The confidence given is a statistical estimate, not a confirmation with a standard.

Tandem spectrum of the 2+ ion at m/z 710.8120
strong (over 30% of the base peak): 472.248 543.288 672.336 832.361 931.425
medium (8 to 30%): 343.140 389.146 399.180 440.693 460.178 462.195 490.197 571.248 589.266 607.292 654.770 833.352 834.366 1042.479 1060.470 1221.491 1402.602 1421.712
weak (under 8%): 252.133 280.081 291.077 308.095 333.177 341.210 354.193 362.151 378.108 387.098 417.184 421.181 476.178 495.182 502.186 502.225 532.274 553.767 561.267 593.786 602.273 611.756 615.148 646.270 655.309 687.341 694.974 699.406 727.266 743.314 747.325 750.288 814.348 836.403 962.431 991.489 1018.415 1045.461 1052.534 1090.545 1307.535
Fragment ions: 472.248 is y4 | 543.288 is y5 +A | 672.336 is y6 +E | 832.361 is y7 +C[Carbamidomethyl] | 931.425 is y8 +V | 1060.470 is y9 +E | 1307.535 is y11 +SC[Carbamidomethyl] | 490.197 is b4 | 589.266 is b5 +V | 655.309 is y6-NH3 | 814.348 is y7-H2O | 343.140 is b3-H2O | 571.248 is b5-H2O | 561.267 is a5 | 389.146 is internal-C[Carbamidomethyl]EV | 476.178 is internal-SC[Carbamidomethyl]EV
Hits:
  LSC[Carbamidomethyl]EVC[Carbamidomethyl]EAPAER	99%
Chemical formula: C56H93N17O22S2 | Precursor mass error: -2.0 ppm | Share of listed intensity explained: 54% | Cleavages seen: 7 of 11 | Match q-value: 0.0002 | Protein: Zinc finger, MYND domain containing 12 (Zmynd12, A2BGJ5) | Species: Mus musculus | Residues whose order the peaks leave open: S2-C3, P9-R12

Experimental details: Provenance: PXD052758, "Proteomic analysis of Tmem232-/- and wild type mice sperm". The origin of the sample is Mus musculus. The sample: material: sperm from caudal epididymis; time: 8 weeks old; multiplexed genotypes: Tmem232 knockout and wild type. Protein cleavage by trypsin. Which instrument? timsTOF Pro. Multiply charged fragments may be listed at their singly charged m/z, since the data were charge-deconvoluted.